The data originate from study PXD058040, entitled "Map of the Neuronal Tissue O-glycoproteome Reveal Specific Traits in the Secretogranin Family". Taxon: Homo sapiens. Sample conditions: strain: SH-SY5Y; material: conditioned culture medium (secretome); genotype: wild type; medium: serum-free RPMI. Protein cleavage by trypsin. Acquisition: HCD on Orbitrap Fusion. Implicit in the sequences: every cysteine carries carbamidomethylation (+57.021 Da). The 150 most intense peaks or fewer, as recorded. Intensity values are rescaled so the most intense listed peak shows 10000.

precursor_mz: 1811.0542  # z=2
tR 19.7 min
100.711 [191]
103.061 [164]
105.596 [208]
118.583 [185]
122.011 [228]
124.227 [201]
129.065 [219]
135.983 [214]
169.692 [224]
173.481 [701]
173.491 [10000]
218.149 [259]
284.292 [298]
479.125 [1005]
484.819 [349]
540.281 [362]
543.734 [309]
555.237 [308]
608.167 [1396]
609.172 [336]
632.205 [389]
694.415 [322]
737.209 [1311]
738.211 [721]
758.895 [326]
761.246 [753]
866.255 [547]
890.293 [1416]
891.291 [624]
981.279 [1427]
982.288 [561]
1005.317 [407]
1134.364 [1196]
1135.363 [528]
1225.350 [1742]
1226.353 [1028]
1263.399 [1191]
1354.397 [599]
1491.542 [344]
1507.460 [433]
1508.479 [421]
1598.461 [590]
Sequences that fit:
1. EEEEDEEDEEDEEEEEDEEDEDEEEDDDD (99%)
Precursor error: +1.3 ppm
Share of listed intensity explained: 53%
Bonds covered: 15 of 28
Source protein: High mobility group protein B1 (HMGB1, P09429)
Taxon: Homo sapiens
Order not shown by the fragments: E1-D5, D11-E12, D17-E18, D20-E21
Fragment ions: 479.125 = y4 | 608.167 = y5 | 609.172 = y5 13C | 632.205 = b5 | 737.209 = y6 | 738.211 = y6 13C | 761.246 = b6 | 866.255 = y7 | 890.293 = b7 | 891.291 = b7 13C | 981.279 = y8 | 982.288 = y8 13C | 1005.317 = b8 | 1134.364 = b9 | 1135.363 = b9 13C | 1225.350 = y10 | 1226.353 = y10 13C | 1263.399 = b10 | 1354.397 = y11 | 1507.460 = b12 | 1598.461 = y13